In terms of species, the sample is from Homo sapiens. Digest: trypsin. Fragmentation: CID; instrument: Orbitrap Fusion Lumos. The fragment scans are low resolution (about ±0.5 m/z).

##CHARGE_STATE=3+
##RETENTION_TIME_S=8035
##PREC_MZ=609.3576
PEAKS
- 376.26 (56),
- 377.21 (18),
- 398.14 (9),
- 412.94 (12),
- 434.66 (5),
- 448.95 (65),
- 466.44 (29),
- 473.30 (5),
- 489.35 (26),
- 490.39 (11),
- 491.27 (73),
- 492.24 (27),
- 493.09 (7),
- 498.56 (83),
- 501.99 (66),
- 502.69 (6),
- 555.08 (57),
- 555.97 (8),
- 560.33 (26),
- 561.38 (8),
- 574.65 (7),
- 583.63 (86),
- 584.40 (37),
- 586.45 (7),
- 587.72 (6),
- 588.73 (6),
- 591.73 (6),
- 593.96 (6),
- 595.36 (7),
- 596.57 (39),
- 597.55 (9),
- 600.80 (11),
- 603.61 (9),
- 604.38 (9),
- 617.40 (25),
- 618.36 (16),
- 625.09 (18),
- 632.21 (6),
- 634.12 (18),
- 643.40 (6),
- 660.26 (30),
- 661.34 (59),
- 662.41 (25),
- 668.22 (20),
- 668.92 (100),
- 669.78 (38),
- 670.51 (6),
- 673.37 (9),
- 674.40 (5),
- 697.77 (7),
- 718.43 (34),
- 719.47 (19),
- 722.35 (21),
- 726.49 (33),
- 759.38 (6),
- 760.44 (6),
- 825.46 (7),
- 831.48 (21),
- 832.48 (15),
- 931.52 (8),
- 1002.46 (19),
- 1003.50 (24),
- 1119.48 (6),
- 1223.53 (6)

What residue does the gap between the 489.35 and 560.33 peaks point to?
Between the peaks lies a gap of 70.98, matching alanine (A), for which the residue mass is 71.04.

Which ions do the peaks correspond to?
mz,ion
376.26,y1
489.35,y2
560.33,y3
617.40,y4
718.43,y5
831.48,y6
583.63,y9^2+
660.26,b3
759.38,b4
448.95,b5^2+
498.56,b6^2+
555.08,b7^2+
634.12,b9^2+
625.09,b9-H2O^2+
603.61,prec-H2O^3+
377.21,y1 M+1
490.39,y2 M+1
561.38,y3 M+1
719.47,y5 M+1

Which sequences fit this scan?
(+229.16)-WEDVHVITGALK(+229.16)
Conf.: confident
Alternatives: n/a

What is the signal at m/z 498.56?
Peak m/z 498.56 -> b6^2+: the first 6 residues (WEDVHV), charge 2+.

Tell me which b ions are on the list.
b3, b4, b5, b6, b7 and b9.